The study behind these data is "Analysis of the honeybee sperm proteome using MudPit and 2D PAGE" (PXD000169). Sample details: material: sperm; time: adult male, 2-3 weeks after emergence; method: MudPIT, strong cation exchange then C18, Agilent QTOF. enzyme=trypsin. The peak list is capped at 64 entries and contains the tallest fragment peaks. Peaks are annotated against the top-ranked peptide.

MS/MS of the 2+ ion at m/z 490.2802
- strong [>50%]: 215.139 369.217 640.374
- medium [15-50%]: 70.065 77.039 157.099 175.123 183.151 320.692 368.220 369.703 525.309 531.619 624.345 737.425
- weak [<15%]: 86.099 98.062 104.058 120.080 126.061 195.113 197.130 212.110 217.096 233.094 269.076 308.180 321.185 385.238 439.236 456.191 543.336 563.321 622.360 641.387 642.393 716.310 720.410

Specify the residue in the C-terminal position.
That is arginine (R).

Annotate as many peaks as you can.
640.374 [y6], 369.217 [y7 2+], 215.139 [a2], 320.692 [y6 2+], 70.065 [Imm-P], 737.425 [y7], 368.220 [y3-NH3], 525.309 [y5-H2O], 175.123 [y1], 720.410 [y7-NH3], 195.113 [internal PP], 563.321 [internal PPSAPL], 622.360 [y6-H2O], 543.336 [y5], 86.099 [Imm-L/I], 641.387 [y6 13C]

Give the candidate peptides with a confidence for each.
EIPPSAPLR [99%]

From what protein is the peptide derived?
Uncharacterized protein LOC102654799 (LOC102654799, A0A7M7MWM1), residues 80 to 88.

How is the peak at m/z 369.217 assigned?
The ion observed at m/z 369.217 is y7 2+. It represents the last 7 residues (PPSAPLR), charge 2+.

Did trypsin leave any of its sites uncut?
Count: 0.

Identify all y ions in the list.
y1, y5, y6 and y7.